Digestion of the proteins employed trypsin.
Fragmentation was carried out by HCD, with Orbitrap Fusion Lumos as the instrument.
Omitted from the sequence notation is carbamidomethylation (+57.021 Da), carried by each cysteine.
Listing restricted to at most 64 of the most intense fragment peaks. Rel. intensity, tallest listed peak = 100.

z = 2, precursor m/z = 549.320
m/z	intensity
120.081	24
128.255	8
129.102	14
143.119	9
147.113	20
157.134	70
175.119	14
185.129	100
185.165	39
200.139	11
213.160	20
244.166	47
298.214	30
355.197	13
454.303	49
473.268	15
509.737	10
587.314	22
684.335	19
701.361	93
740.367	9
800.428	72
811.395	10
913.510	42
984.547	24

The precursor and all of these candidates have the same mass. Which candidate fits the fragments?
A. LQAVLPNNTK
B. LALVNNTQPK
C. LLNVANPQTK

Pick B, LALVNNTQPK. Matched b and y ion counts: 2 for A, 10 for B and 4 for C.

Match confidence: 99%
Assignments:
185.13	b2
701.36	y6
800.43	y7
157.13	a2
244.17	y2
913.51	y8
185.17	internal-LV-CO
298.21	b3
984.55	y9
587.31	y5
213.16	internal-LV
147.11	y1
684.34	y6-NH3
473.27	y4
129.10	y1-H2O
355.20	y3-NH3